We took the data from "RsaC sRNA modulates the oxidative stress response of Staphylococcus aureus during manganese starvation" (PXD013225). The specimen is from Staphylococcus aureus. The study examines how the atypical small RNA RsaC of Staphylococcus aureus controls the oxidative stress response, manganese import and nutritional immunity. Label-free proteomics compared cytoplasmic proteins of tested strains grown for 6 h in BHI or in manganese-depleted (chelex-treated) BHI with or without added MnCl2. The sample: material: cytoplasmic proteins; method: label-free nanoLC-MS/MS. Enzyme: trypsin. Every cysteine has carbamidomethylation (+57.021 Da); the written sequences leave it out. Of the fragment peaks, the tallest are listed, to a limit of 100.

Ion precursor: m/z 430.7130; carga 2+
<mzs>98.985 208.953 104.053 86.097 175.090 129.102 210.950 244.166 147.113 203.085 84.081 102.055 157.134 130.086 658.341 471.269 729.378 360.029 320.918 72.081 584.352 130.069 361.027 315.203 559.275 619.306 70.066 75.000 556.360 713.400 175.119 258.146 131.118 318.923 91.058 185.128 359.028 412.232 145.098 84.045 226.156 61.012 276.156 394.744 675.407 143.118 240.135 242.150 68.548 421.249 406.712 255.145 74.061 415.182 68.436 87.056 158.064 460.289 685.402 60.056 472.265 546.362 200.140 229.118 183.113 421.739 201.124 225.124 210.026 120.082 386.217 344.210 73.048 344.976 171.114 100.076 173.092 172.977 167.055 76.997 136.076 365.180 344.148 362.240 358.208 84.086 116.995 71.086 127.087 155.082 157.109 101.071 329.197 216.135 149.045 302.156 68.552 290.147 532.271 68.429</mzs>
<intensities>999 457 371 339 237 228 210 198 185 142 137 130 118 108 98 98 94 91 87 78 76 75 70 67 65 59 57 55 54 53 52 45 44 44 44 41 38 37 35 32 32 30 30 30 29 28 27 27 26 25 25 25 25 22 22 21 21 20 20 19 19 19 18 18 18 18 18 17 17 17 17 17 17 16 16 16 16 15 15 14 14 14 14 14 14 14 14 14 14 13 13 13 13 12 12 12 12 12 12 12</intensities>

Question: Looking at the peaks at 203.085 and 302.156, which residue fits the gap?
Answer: Taking the difference yields 99.071, in agreement with valine (V), residue mass 99.068.

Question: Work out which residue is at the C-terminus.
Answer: K, that is, lysine.

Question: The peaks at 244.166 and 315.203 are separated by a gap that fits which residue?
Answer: The gap amounts to 71.037; the matching residue is alanine (A) at residue mass 71.037.

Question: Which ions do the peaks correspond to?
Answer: y1 147.113 | y2 244.166 | y3 315.203 | y5 559.275 | y6 658.341 | y7 729.378 | b2 203.085 | b3 302.156 | y1-H2O 129.102 | y1-NH3 130.086 | y2-H2O 226.156 | a2 175.090 | internal-VED 344.148 | internal-AVED 415.182 | Imm-P 70.066 | Imm-V 72.081 | Imm-E-H2O 84.045 | Imm-K-NH3 84.081 | Imm-E 102.055 | Imm-M 104.053

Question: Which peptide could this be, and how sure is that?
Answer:
1. MAVEDAPK - 0.99

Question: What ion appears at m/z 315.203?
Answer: m/z 315.203 is assigned as y3, that is, the last 3 residues (APK), charge 1+.